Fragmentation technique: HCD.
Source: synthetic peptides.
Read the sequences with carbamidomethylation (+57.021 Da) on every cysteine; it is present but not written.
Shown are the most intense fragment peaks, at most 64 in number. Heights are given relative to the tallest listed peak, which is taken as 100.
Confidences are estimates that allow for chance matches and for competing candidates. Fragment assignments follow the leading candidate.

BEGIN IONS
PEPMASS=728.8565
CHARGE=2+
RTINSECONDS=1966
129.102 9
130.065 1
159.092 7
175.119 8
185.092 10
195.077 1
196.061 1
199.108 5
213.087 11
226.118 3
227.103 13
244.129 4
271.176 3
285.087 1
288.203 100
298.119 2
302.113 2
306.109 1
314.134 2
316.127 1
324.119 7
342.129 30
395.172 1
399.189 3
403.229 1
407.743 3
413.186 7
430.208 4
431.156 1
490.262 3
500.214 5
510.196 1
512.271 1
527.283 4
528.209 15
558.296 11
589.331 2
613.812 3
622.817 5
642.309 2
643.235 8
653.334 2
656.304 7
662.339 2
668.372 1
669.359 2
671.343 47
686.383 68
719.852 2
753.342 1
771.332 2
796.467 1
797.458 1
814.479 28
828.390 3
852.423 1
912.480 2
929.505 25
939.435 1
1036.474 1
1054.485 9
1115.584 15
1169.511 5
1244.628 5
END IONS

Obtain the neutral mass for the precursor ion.
That works out to 1455.698 Da: (m/z − 1.00728) × 2.

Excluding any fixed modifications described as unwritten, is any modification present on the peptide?
None.

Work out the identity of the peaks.
y1 +R (175.119) | y2 +I (288.203) | y3 +D (403.229) | y4 +S (490.262) | y5 +V (589.331) | y6 +P (686.383) | y7 +K (814.479) | y7^2 (407.743) | y8 +D (929.505) | y9 +W (1115.584) | y9^2 (558.296) | y10 +E (1244.628) | y10^2 (622.817) | y11^2 +P (671.343) | b2 +DP (213.087) | b3 +E (342.129) | b4 +W (528.209) | b5 +D (643.235) | b6 +K (771.332) | b9 +PVS (1054.485) | b10 +D (1169.511) | y2-NH3 (271.176) | y6-H2O (668.372) | y6-NH3 (669.359) | y7-H2O (796.467) | y7-NH3 (797.458) | y8-NH3 (912.480) | y10-H2O^2 (613.812) | y11-H2O^2 (662.339) | b2-H2O (195.077) | b3-H2O (324.119) | b4-H2O (510.196) | b9-H2O (1036.474) | a2 (185.092) | a3 (314.134) | a4 (500.214) | precursor-H2O^2 (719.852) | internal-PE-CO (199.108) | internal-PE (227.103) | internal-DK (244.129) | internal-EW-H2O (298.119) | internal-WD (302.113) | internal-EW (316.127) | internal-PVSD (399.189) | internal-WDK (430.208) | internal-EWD (431.156) | internal-PVSDI (512.271) | internal-PEWDK (656.304) | imm. W (159.092)

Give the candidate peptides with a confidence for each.
1. DPEWDKPVSDIR 0.99

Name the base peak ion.
m/z 288.203 is assigned as y2, that is, the last 2 residues (IR), charge 1+.

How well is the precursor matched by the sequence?
Using the theoretical m/z of 728.8570, one obtains an error of -0.7 ppm.